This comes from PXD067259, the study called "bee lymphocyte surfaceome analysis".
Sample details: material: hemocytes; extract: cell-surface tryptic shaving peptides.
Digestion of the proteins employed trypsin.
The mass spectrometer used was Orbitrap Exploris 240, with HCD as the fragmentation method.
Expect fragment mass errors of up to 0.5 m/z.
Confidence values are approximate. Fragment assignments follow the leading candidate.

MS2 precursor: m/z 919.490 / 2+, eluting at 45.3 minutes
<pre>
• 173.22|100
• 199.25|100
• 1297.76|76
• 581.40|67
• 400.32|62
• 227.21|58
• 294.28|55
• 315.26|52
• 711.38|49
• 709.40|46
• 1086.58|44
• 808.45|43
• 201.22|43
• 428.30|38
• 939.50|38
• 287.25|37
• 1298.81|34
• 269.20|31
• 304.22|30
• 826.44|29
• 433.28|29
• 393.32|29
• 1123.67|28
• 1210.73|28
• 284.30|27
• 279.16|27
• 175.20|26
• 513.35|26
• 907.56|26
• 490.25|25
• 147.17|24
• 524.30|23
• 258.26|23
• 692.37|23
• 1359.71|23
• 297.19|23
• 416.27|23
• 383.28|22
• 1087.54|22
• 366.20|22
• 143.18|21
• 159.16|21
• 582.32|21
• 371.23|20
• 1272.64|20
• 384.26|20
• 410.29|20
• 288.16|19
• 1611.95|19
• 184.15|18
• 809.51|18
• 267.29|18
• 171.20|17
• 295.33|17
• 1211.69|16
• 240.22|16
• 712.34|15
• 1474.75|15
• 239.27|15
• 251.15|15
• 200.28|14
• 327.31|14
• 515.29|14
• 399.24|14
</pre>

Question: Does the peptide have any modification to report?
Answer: None.

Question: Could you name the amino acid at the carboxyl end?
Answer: Lysine, K.

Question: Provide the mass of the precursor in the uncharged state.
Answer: 1836.965 Da, the result of (m/z minus 1.00728) times 2.

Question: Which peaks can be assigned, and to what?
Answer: 147.17 (y1); 294.28 (y2); 393.32 (y3); 524.30 (y4); 581.40 (y5); 709.40 (y6); 808.45 (y7); 907.56 (y8); 1123.67 (y10); 1210.73 (y11); 1297.76 (y12); 1611.95 (y16); 227.21 (b2); 284.30 (b3); 371.23 (b4); 428.30 (b5); 692.37 (y6-NH3); 267.29 (b3-NH3); 410.29 (b5-H2O); 199.25 (a2); 400.32 (a5); 513.35 (a6); 582.32 (y5 isotope); 809.51 (y7 isotope); 1211.69 (y11 isotope); 1298.81 (y12 isotope)

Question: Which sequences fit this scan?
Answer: ILGSGISSSEVVQGMVFK
Estimated probability: 99%
Close rivals: -

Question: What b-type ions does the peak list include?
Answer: b2, b3, b4 and b5.

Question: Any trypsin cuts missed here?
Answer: The peptide contains none.